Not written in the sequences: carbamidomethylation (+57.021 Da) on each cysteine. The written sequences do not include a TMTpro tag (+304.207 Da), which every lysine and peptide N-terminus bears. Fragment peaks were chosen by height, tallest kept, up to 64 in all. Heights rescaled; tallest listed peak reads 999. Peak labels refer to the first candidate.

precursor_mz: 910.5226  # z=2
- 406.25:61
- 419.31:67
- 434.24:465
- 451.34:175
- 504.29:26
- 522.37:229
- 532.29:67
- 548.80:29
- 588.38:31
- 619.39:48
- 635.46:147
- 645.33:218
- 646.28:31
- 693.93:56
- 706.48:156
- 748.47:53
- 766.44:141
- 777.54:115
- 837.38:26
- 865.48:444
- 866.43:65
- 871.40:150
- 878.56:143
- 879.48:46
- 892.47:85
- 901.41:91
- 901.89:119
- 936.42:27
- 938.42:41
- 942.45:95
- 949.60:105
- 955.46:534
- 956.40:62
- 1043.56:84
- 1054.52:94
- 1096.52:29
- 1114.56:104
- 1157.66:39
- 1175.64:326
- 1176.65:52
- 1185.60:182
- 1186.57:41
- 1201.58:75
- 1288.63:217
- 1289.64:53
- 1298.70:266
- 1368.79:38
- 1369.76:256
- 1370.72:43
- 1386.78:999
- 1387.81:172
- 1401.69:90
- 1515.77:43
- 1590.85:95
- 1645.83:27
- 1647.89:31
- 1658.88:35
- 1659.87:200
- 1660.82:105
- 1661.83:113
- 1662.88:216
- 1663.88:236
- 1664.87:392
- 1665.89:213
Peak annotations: 451.34 is y1 +K, 522.37 is y2 +A, 635.46 is y3 +L, 706.48 is y4 +A, 777.54 is y5 +A, 878.56 is y6 +T, 949.60 is y7 +A, 1175.64 is y9 +PE, 588.38 is y9^2, 1386.78 is y11 +PN, 693.93 is y11^2, 434.24 is b1 +E, 645.33 is b3 +PN, 871.40 is b5 +PE, 942.45 is b6 +A, 1043.56 is b7 +T, 1114.56 is b8 +A, 1185.60 is b9 +A, 1298.70 is b10 +L, 1369.76 is b11 +A, 504.29 is y2-18, 1368.79 is y11-18, 1096.52 is b8-18, 406.25 is a1, 901.41 is parent-18^2, 646.28 is b3 isotope, 879.48 is y6 isotope, 1176.65 is y9 isotope, 1186.57 is b9 isotope, 1370.72 is b11 isotope, 1387.81 is y11 isotope
Proposed peptide: EPNPEATAALAK
Chance of being right: 99%
Other contenders: none found
Bond coverage: 9 of 11 | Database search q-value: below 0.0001 | Protein: 4-aminobutyrate aminotransferase (KY5_5831c, A0A291QGL1) | Location: 387-398 | Protein's organism: Streptomyces formicae

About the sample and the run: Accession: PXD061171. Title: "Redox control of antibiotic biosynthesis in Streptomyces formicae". In terms of species, the sample is from Streptomyces formicae. Experimental condition: material: whole-cell biomass; medium: SFM agar; time: 5 days growth. The protease used was trypsin. Spectra were acquired by CID fragmentation; the instrument was Orbitrap Eclipse. Fragment m/z values are accurate only to about 0.5.